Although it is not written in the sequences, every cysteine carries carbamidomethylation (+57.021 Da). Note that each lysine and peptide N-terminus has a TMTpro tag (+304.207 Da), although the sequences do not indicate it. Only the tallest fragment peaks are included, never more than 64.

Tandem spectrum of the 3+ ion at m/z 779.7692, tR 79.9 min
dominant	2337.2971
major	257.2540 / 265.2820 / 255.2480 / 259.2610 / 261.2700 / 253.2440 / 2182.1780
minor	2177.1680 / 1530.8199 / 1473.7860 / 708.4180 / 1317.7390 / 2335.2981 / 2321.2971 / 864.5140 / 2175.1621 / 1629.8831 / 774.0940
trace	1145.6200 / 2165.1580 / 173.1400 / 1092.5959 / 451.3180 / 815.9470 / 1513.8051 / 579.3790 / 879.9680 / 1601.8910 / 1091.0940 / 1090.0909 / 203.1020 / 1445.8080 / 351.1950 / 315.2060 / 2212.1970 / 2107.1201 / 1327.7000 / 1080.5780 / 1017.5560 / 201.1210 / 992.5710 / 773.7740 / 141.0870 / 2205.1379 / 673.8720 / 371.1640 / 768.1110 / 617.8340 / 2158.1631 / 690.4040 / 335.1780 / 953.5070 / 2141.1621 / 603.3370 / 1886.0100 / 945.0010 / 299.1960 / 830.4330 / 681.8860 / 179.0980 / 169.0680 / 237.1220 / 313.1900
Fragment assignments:
451.3180	y1 +K
579.3790	y2 +Q
708.4180	y3 +E
864.5140	y5 +GV
992.5710	y6 +Q
1017.5560	b6
1145.6200	b7 +Q
1473.7860	b10 +SLQ
1530.8199	b11 +G
1629.8831	b12 +V
879.9680	b13++ +E
690.4040	y3-H2O
1601.8910	y12-H2O
351.1950	b3-NH3++
830.4330	b4-NH3
1513.8051	b11-NH3
1445.8080	a10
773.7740	parent-H2O+++
774.0940	parent-NH3+++
2337.2971	parent
Peptide call: QREELGQSLQGVEQK, probability 99%
PTMs: only the fixed ones; Chemical formula: C87[13C]14H171N25[15N]4O33; Calculated monoisotopic mass: 2336.2945 Da; Precursor error: -3.7 ppm; Organism: Cricetulus griseus; Order not fixed by the main ion series: Q1-G6, S8-L9

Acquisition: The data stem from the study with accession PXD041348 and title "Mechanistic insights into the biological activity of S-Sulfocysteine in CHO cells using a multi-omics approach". Sample from Cricetulus griseus. Proteins were subjected to digestion with trypsin. Data acquired on timsTOF Pro.